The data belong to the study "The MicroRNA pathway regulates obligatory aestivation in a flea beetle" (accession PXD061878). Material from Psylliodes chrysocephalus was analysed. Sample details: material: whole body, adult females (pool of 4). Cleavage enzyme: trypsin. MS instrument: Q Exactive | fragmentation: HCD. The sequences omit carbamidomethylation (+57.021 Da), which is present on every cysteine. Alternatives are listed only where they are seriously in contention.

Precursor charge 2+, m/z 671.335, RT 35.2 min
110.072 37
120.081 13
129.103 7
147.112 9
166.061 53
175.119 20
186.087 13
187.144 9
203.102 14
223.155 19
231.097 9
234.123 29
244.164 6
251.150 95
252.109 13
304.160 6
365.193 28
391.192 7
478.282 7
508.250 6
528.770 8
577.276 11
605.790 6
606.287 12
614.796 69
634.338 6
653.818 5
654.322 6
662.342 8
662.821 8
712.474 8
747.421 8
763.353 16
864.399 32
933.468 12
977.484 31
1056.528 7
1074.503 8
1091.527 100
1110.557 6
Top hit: IHNLTWWSER (confidence 90%)
Modifications: none | Calculated mass: 1340.6626 Da | Backbone bonds with an ion: 9 of 9 | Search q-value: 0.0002 | From protein: Pyrroline-5-carboxylate reductase (PSYICH_LOCUS10584, A0A9P0GH33) | Location: 48-57 | Neutral mass: 1340.655 Da | Order not fixed by the main ion series: none
Ion assignments:
110.072 37 imm(H)
120.081 13 n/a
129.103 7 n/a
147.112 9 n/a
166.061 53 n/a
175.119 20 y1
186.087 13 n/a
187.144 9 n/a
203.102 14 n/a
223.155 19 a2
231.097 9 n/a
234.123 29 n/a
244.164 6 n/a
251.150 95 b2
252.109 13 HN internal
304.160 6 y2
365.193 28 b3
391.192 7 y3
478.282 7 b4
508.250 6 n/a
528.770 8 n/a
577.276 11 y4
605.790 6 y9-H2O 2+
606.287 12 y9-NH3 2+
614.796 69 y9 2+
634.338 6 n/a
653.818 5 n/a
654.322 6 n/a
662.342 8 n/a
662.821 8 precursor-NH3 2+
712.474 8 n/a
747.421 8 n/a
763.353 16 y5
864.399 32 y6
933.468 12 b7-H2O
977.484 31 y7
1056.528 7 n/a
1074.503 8 y8-NH3
1091.527 100 y8
1110.557 6 n/a